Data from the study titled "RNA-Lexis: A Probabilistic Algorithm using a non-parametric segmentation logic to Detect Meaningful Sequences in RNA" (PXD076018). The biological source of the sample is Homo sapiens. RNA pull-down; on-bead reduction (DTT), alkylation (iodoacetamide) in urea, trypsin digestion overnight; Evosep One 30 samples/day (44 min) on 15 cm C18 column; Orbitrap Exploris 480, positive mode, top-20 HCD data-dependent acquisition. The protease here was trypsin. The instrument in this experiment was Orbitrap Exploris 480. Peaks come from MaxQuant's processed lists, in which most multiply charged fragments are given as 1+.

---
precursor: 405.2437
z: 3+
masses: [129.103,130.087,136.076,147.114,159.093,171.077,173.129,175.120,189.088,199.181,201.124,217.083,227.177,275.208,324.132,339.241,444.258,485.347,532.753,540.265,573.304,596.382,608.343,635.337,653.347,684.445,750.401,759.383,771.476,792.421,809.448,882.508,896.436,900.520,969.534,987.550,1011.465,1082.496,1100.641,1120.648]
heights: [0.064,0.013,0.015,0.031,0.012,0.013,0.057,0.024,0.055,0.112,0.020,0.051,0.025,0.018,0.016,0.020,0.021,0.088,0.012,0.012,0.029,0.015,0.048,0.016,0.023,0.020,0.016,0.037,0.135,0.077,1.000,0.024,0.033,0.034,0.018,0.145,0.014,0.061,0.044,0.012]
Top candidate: LLSESAQPLKK (secure)
Formula: C54H96N14O17 | Monoisotopic mass: 1212.7078 Da | Mass error: +1.2 ppm | Explained intensity: 33% | Bond coverage: 8 of 10 | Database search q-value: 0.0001 | Protein: Thioredoxin-related transmembrane protein 1 (TMX1, Q9H3N1) | Location: 224-234 | Measured neutral mass: 1212.709 Da
Annotation:
mz,ion
129.103,y_1-H2O
130.087,y_1-NH3
147.114,y_1
199.181,a_2
227.177,b_2
275.208,y_2
339.241,int. PLK
485.347,y_4
596.382,y_5-NH3
684.445,y_6
771.476,y_7
882.508,y_8-H2O
900.520,y_8
969.534,y_9-H2O
987.550,y_9
1100.641,y_10